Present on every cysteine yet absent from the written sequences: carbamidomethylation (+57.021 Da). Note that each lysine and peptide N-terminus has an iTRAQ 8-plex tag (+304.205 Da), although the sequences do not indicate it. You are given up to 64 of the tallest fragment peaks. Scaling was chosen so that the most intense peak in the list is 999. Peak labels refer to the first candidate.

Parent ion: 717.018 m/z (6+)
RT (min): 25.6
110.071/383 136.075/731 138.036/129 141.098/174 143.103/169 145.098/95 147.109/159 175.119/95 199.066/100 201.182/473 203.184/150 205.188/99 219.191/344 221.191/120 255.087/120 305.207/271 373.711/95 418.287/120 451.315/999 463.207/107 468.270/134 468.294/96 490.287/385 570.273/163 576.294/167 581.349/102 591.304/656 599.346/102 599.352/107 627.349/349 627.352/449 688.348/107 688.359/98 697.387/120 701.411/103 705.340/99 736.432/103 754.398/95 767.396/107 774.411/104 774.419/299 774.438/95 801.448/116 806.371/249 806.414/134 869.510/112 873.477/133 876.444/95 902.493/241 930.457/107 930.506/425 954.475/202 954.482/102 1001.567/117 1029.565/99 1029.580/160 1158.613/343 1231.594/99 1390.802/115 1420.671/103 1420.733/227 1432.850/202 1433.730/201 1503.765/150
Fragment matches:
ion	m/z
y1 +K	451.315
y14(2+)	902.493
b3 +GAG	490.287
b4 +H	627.352
b5 +F	774.419
b6 +V	873.477
b7 +G	930.506
b8 +V	1029.580
b9 +E	1158.613
b11 +FD	1420.733
b12-H2O	1503.765
a4	599.352
int PPTHH	570.273
Imm-H	110.071
Imm-Y	136.075
Candidates, best first:
1. GAGHFVGVEFDTYSNSEYNDPPTHHVGIDVNSVK - very likely
Modified residues: only the fixed ones
Calculated monoisotopic mass: 4296.0973 Da
Share of listed intensity explained: 41%
Cleavages seen: 10 of 33
Measured neutral mass: 4296.064 Da

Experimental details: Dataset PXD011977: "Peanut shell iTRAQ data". Sample source (organism): Arachis hypogaea. Proteolysis: trypsin. MS instrument: TripleTOF 5600.